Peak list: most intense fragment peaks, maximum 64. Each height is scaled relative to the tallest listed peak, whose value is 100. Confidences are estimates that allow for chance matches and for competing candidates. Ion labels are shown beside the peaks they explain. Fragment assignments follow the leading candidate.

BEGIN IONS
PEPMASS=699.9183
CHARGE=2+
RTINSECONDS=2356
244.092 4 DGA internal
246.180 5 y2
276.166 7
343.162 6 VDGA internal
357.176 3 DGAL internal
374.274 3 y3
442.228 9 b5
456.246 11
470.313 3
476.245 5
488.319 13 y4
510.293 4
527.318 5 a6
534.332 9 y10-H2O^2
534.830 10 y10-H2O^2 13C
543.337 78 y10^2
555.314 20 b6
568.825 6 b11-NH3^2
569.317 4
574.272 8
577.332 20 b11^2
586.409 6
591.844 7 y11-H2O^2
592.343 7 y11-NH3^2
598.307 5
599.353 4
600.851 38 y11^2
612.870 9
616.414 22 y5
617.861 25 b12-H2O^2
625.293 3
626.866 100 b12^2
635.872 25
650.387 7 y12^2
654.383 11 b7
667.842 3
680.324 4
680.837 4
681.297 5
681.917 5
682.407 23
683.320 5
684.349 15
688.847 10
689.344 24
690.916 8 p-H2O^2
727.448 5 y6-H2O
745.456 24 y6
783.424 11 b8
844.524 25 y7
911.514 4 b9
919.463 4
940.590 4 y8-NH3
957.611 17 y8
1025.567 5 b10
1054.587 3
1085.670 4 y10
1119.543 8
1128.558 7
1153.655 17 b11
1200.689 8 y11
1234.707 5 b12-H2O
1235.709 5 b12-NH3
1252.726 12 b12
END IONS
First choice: VVDGALVEKNKVK
Estimated confidence: firm, 99%
Formula: C62H111N17O19
Monoisotopic mass: 1397.8242 Da
Precursor mass error: -1.5 ppm
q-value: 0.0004
Observed mass: 1397.822 Da
Order taken from the database: G4-A5

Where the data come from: The study develops a proteomic stable isotope probing method that identifies and quantifies 15N incorporation into thousands of proteins from microbial community samples. It was validated with acid mine drainage biofilm standards of known 15N enrichment and then used to follow 15N flow from established into regrowing biofilms over time. These runs are repeat injections of one dynamic SIP sample at the first time point. Experimental condition: organism: acid mine drainage microbial community; material: biofilm; time: time point 0; setting: laboratory bioreactor, 40 °C, aerobic. Cleaved with trypsin. Precursors were fragmented using CID; instrument: LTQ Orbitrap Velos.